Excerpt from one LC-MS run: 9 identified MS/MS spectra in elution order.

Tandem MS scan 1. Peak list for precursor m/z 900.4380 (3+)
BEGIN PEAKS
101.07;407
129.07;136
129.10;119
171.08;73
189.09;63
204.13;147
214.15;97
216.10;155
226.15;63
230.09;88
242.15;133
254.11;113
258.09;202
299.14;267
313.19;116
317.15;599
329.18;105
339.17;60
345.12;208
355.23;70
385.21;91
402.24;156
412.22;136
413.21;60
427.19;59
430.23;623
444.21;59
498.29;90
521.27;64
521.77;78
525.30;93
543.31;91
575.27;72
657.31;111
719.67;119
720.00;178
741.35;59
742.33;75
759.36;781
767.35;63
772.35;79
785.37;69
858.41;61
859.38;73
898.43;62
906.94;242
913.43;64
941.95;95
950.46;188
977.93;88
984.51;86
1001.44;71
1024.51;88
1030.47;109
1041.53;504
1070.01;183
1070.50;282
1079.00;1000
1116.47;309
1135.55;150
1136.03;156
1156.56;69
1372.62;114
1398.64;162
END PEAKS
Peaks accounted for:
* 101.07 = imm Q
* 129.10 = y1-H2O
* 171.08 = b2-H2O
* 189.09 = b2
* 204.13 = y2
* 214.15 = internal-QL-CO
* 216.10 = internal-SQ
* 226.15 = internal-PK
* 230.09 = internal-PC(cam)-CO
* 242.15 = internal-QL
* 258.09 = internal-PC(cam)
* 299.14 = b3-H2O
* 313.19 = internal-PSK
* 317.15 = b3
* 329.18 = internal-SQL
* 345.12 = internal-PC(cam)S
* 355.23 = internal-QLL
* 402.24 = a4
* 412.22 = b4-H2O
* 413.21 = b4-NH3
* 427.19 = internal-PSNQ
* 430.23 = b4
* 444.21 = y4-NH3
* 521.27 = y10^2
* 521.77 = y10^2 iso1
* 525.30 = b5-H2O
* 543.31 = b5
* 575.27 = y5
* 657.31 = internal-PC(cam)SPSK
* 741.35 = y7-H2O
* 742.33 = y7-NH3
* 759.36 = y7
* 898.43 = y17-NH3^2
* 941.95 = y18-NH3^2
* 950.46 = y18^2
* 984.51 = y9
* 1024.51 = y10-NH3
* 1030.47 = y19^2
* 1041.53 = y10
* 1070.50 = y20-NH3^2
* 1079.00 = y20^2
* 1135.55 = y21^2
* 1156.56 = y11
* 1372.62 = y13
Interpretation: TSQLLPC(cam)SPSKQSEDGPKPSNQEGK [0.99]
Chemical formula: C111H183N33O43S; Order not shown by the fragments: T1-S2, S8-Q12, S13-E14, P17-K18, P19-S20, N21-E23, G24-K25

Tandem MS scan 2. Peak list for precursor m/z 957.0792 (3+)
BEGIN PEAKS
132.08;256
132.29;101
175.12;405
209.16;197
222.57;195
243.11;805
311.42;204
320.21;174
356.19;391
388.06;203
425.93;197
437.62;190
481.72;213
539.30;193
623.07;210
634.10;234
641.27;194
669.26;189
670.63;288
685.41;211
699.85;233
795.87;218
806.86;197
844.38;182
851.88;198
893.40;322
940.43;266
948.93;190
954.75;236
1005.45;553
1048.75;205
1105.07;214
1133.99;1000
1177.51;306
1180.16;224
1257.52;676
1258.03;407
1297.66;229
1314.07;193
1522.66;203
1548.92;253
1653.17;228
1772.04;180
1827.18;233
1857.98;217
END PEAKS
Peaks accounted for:
* 175.12 = y1
* 243.11 = b2
* 356.19 = b3
* 481.72 = y7-H2O^2
* 1005.45 = y18^2
* 1133.99 = y20^2
* 1177.51 = y21^2
* 1257.52 = y22^2
* 1314.07 = y23^2
Interpretation: NQIC(cam)SPC(cam)PPNSFSSAGGQRTC(cam)DIC(cam)R [0.90]
Chemical formula: C113H181N39O41S4; Order not shown by the fragments: N1-Q2, P6-C7, P8-C24

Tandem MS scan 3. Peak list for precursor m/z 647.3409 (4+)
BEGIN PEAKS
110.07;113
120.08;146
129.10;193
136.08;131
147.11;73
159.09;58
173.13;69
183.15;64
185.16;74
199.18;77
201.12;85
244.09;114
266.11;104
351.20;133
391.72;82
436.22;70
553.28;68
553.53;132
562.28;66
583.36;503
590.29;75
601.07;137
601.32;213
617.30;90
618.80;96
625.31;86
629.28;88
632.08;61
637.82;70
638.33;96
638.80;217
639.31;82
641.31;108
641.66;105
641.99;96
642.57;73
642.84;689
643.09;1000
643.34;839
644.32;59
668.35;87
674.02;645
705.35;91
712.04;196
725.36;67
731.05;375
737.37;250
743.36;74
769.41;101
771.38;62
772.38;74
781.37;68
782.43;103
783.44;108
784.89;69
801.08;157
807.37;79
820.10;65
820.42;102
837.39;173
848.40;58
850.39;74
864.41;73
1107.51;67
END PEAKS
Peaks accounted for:
* 266.11 = b3-NH3
* 436.22 = b5-NH3
* 601.07 = y22^4
* 601.32 = y22^4 iso1
* 641.66 = y17^3
* 642.84 = precursor-H2O^4
* 643.09 = precursor-NH3^4
* 643.34 = precursor-NH3^4 iso1
* 674.02 = y18^3
* 712.04 = y19^3
* 731.05 = y20^3
* 772.38 = b22^3
* 801.08 = y22^3
* 820.10 = y23^3
Interpretation: QGPLGNPENMVQLRPGPRQASSPR [0.90]
Chemical formula: C108H180N38O34S; Order not shown by the fragments: P3-L4, E8-S22, P23-R24

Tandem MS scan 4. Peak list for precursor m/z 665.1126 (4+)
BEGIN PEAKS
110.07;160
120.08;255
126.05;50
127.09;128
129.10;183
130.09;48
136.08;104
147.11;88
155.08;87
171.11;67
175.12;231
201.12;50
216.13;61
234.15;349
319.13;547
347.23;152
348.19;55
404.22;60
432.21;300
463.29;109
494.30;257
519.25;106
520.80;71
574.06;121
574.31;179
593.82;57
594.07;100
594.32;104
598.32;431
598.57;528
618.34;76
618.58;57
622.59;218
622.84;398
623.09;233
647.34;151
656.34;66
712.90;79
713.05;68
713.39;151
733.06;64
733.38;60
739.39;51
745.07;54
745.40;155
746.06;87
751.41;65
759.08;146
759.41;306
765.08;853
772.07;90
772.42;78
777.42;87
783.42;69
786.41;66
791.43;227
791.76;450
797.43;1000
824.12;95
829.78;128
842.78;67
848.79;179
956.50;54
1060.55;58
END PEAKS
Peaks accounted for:
* 120.08 = imm F
* 171.11 = b2
* 175.12 = y1
* 463.29 = y7^2
* 520.80 = y8^2
* 598.32 = y22^4
* 598.57 = y22^4 iso1
* 622.59 = y23^4
* 622.84 = y23^4 iso1
* 623.09 = y23^4 iso2
* 712.90 = y12^2
* 765.08 = y21^3
* 797.43 = y22^3
* 829.78 = y23^3
* 848.79 = y24^3
* 956.50 = y17^2
Interpretation: LGPPPAGRPAFGDLAAEDLVRRPER [0.90]
Chemical formula: C117H189N37O34; Order not shown by the fragments: P5-R8, P9-D13, L14-E17, L19-E24

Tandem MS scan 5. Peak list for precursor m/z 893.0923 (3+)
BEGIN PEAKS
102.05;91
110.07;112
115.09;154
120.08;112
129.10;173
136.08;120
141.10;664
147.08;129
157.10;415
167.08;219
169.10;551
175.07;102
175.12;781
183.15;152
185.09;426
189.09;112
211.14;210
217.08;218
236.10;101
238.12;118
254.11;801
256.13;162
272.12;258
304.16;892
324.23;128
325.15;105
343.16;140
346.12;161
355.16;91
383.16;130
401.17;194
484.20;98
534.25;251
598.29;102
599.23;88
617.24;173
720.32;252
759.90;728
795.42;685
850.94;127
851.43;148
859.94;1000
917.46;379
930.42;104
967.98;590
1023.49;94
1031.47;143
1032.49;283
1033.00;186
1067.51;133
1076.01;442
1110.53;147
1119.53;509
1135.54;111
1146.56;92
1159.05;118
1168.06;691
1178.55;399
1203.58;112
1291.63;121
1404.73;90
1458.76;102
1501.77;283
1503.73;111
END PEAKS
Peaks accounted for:
* 102.05 = imm E
* 120.08 = imm F
* 141.10 = internal-PA-CO
* 147.08 = a2
* 157.10 = internal-SP-CO
* 167.08 = internal-SP-H2O
* 169.10 = internal-PA
* 175.07 = b2
* 175.12 = y1
* 183.15 = internal-PL-CO
* 185.09 = internal-SP
* 189.09 = internal-SE-CO
* 211.14 = internal-PL
* 217.08 = internal-SE
* 238.12 = internal-SPA-H2O
* 254.11 = b3-H2O
* 256.13 = internal-SPA
* 272.12 = b3
* 304.16 = y2
* 324.23 = internal-PLI
* 325.15 = b4-H2O
* 343.16 = b4
* 346.12 = internal-ETD
* 401.17 = internal-PSSE
* 534.25 = y4
* 598.29 = y10^2
* 617.24 = internal-PSSETD
* 720.32 = y6
* 759.90 = y13^2
* 795.42 = y14^2
* 850.94 = y15-H2O^2
* 851.43 = y15-NH3^2
* 859.94 = y15^2
* 917.46 = y16^2
* 930.42 = y8-NH3
* 967.98 = y17^2
* 1023.49 = y18-H2O^2
* 1031.47 = y9-NH3
* 1067.51 = y19-NH3^2
* 1076.01 = y19^2
* 1110.53 = y20-H2O^2
* 1119.53 = y20^2
* 1159.05 = y21-H2O^2
* 1168.06 = y21^2
* 1178.55 = y10-NH3
* 1203.58 = y22^2
* 1291.63 = y11-NH3
* 1404.73 = y12-NH3
* 1501.77 = y13-NH3
Interpretation: SSPAPSSETDEAPLIFTARGETEER [0.99]
Chemical formula: C112H177N31O45; Order not shown by the fragments: S7-E8, P13-I15, F16-R19, G20-E21, T22-E23

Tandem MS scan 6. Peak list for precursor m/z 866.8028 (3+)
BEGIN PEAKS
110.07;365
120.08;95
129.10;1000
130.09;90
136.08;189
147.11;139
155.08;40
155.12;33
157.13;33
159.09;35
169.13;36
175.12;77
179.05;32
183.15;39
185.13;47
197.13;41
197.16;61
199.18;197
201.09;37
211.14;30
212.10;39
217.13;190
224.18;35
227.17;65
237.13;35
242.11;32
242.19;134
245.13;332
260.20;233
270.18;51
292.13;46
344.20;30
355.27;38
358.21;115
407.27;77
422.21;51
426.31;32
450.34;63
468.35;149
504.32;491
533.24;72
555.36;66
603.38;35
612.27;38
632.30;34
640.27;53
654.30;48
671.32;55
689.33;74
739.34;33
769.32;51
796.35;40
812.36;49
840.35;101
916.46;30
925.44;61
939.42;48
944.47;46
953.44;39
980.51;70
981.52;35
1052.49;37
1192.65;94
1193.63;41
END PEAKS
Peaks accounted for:
* 110.07 = imm H
* 120.08 = imm F
* 129.10 = y1-H2O
* 130.09 = y1-NH3
* 136.08 = imm Y
* 147.11 = y1
* 169.13 = b3-H2O^2
* 199.18 = a2
* 212.10 = internal-GPG
* 227.17 = b2
* 242.11 = internal-PGS
* 242.19 = y2-H2O
* 260.20 = y2
* 344.20 = internal-VPF
* 355.27 = b3
* 358.21 = internal-PFL
* 407.27 = y3
* 426.31 = internal-LKLA
* 450.34 = b4-H2O
* 468.35 = b4
* 504.32 = y4
* 533.24 = internal-PGSYQ
* 603.38 = y5
* 632.30 = internal-PGSYQV
* 981.52 = y8
* 1192.65 = y11
Interpretation: LLKLAEGGSTEAHVGPGSYQVPFLK [0.90]
Chemical formula: C119H188N30O35; Order not shown by the fragments: A5-V14, G15-G17, S18-Q20

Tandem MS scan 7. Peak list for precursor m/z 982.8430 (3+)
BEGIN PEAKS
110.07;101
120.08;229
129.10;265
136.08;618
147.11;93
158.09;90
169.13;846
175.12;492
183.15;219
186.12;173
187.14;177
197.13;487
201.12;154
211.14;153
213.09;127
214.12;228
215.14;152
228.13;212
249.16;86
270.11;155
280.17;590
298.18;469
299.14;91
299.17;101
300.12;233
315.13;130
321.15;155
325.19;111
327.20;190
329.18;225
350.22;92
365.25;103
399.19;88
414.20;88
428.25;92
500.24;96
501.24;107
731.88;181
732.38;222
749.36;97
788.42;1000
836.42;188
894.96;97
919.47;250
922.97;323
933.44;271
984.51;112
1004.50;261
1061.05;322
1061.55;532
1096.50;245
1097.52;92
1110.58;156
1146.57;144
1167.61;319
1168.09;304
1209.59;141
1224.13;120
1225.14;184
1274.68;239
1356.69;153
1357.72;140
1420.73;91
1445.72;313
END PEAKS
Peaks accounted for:
* 120.08 = imm F
* 136.08 = imm Y
* 158.09 = y1-NH3
* 169.13 = internal-PV-CO
* 175.12 = y1
* 183.15 = internal-LP-CO
* 186.12 = internal-NV-CO
* 187.14 = internal-TL-CO
* 197.13 = internal-PV
* 201.12 = internal-VT
* 211.14 = internal-LP
* 213.09 = internal-DP
* 214.12 = internal-NV
* 215.14 = internal-TL
* 228.13 = internal-LN
* 270.11 = internal-GPD
* 280.17 = internal-PVT-H2O
* 298.18 = internal-PVT
* 300.12 = b3
* 321.15 = y2-NH3
* 327.20 = internal-LNV
* 329.18 = internal-TLN
* 399.19 = b4
* 428.25 = internal-VTLN
* 500.24 = b5
* 501.24 = y3
* 731.88 = y11^2
* 732.38 = y11^2 iso1
* 749.36 = y5
* 788.42 = y12^2
* 922.97 = y15^2
* 933.44 = y7
* 1004.50 = y16^2
* 1061.05 = y17^2
* 1061.55 = y17^2 iso1
* 1096.50 = y8
* 1110.58 = y18^2
* 1167.61 = y19^2
* 1209.59 = y9
* 1224.13 = y20^2
* 1274.68 = y21^2
* 1445.72 = y11-NH3
Interpretation: SDPVTLNVLYGPDLPRIYPSFTYYR [0.99]
Chemical formula: C139H204N32O39; Order not shown by the fragments: S1-P3, G11-D13, P15-R16, P19-S20, F21-T22

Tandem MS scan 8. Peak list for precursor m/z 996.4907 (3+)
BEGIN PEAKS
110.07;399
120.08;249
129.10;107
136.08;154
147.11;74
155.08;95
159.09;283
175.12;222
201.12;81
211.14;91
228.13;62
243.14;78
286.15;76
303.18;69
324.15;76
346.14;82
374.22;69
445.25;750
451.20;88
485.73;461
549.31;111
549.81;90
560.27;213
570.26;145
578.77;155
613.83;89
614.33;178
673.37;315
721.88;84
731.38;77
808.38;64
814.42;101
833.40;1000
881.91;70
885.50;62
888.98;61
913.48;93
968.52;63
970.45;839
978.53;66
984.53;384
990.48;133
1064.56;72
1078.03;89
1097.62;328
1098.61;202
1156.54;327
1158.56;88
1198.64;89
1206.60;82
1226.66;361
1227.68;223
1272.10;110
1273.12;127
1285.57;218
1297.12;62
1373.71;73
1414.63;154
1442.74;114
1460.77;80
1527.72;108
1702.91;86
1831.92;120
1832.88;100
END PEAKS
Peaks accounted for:
* 110.07 = imm H
* 120.08 = imm F
* 155.08 = b2
* 159.09 = imm W
* 175.12 = y1
* 201.12 = internal-SL
* 211.14 = internal-PL
* 243.14 = internal-IE
* 286.15 = y2-NH3
* 303.18 = y2
* 324.15 = internal-WH
* 374.22 = y3
* 445.25 = y4
* 485.73 = y8^2
* 549.31 = b10^2
* 560.27 = y5
* 570.26 = y9-NH3^2
* 578.77 = y9^2
* 613.83 = b11^2
* 673.37 = y6
* 721.88 = b13-H2O^2
* 814.42 = b7
* 833.40 = y7
* 885.50 = a8
* 913.48 = b8
* 970.45 = y8
* 984.53 = b9
* 990.48 = precursor-H2O^3
* 1078.03 = b18^2
* 1097.62 = b10
* 1156.54 = y9
* 1226.66 = b11
* 1272.10 = b21^2
* 1285.57 = y10
* 1373.71 = b12
* 1414.63 = y11
* 1442.74 = b13-H2O
* 1460.77 = b13
* 1527.72 = y12
* 1702.91 = b15
* 1831.92 = b16
Interpretation: GPLQFRDVAIEFSLEEWHC(cam)LDAAQR [0.99]
Chemical formula: C133H199N37O40S; Order not shown by the fragments: G1-P2, L3-D7

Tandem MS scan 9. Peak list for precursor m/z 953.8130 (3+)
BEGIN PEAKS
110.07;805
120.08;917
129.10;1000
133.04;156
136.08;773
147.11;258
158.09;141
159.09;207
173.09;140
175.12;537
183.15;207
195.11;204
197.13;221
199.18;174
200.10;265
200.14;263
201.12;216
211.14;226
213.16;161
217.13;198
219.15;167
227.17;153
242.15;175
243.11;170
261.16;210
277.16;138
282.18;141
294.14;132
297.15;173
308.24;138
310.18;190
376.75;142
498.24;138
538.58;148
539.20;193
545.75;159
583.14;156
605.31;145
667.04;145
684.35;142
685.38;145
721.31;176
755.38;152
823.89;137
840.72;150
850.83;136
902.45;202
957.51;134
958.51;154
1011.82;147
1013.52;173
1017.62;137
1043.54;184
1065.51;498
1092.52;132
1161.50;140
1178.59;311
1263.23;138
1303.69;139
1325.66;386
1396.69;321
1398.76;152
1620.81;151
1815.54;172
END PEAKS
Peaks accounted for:
* 110.07 = imm H
* 120.08 = imm F
* 133.04 = imm C(cam)
* 136.08 = imm Y
* 158.09 = y1-NH3
* 175.12 = y1
* 200.10 = internal-AAG
* 200.14 = b2
* 310.18 = b3-H2O
* 684.35 = y6
* 755.38 = y7
* 902.45 = y8
* 1065.51 = y9
* 1178.59 = y10
* 1325.66 = y11
Interpretation: KAQIIGSC(cam)YAFSHAFIYFAYAAGFR [0.90]
Chemical formula: C137H191N33O33S; Order not shown by the fragments: K1-A2, Q3-A14, Y20-F24

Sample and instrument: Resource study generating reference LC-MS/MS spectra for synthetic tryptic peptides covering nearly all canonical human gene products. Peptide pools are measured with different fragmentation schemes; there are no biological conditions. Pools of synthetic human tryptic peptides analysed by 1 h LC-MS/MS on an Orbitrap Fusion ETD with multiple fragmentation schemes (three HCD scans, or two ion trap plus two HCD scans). Recorded for this sample: run type: standard. Precursors were fragmented using HCD. Source: synthetic peptides.